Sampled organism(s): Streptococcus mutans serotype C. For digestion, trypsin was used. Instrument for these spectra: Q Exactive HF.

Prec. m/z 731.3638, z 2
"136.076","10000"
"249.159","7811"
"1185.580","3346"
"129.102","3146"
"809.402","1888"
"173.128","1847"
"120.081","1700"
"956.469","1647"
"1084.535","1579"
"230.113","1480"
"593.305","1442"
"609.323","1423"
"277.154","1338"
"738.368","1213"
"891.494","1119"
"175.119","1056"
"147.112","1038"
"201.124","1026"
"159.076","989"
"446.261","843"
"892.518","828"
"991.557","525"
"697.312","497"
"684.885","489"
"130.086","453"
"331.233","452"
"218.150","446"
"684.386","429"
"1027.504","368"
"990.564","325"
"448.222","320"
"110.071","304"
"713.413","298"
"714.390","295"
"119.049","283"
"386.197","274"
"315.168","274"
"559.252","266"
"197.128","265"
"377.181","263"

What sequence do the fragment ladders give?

The precursor at m/z 731.3638, charge 2+, has a neutral mass of 1460.713 Da.

From a start of water plus a proton (19.018), the y ions read from the C-terminal end:
y1 147.112: +128.094 = K
y2 218.150: +71.038 = A
y3 331.233: +113.083 = L/I
y4 446.261: +115.028 = D
y5 609.323: +163.062 = Y
y6 738.368: +129.045 = E
y7 809.402: +71.034 = A
y8 956.469: +147.067 = F
y9 1027.504: +71.035 = A
y10 1084.535: +57.031 = G
y11 1185.580: +101.045 = T
Difference between MH+ and the last y ion: 276.14 = a gap, perhaps L/I + Y

Combined: <gap 276.14>TGAFAEYDLAK. These steps give only the mass of each gap. I and L are not distinguished.

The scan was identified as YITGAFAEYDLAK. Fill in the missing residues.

- YI: calculated 276.147, observed 276.14
The peptide's calculated mass is 1460.719 Da.

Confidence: 99%
Peak identities: imm F (120.081); y1-18 (129.102); y1-17 (130.086); imm Y (136.076); y1 (147.112); int. TG (159.076); y2-17 (201.124); y2 (218.150); int. TGA (230.113); a2 (249.159); b2 (277.154); y3 (331.233); int. TGAF (377.181); y4 (446.261); y5 (609.323); y6 (738.368); y7 (809.402); y8 (956.469); y9 (1027.504); y10 (1084.535); y11 (1185.580)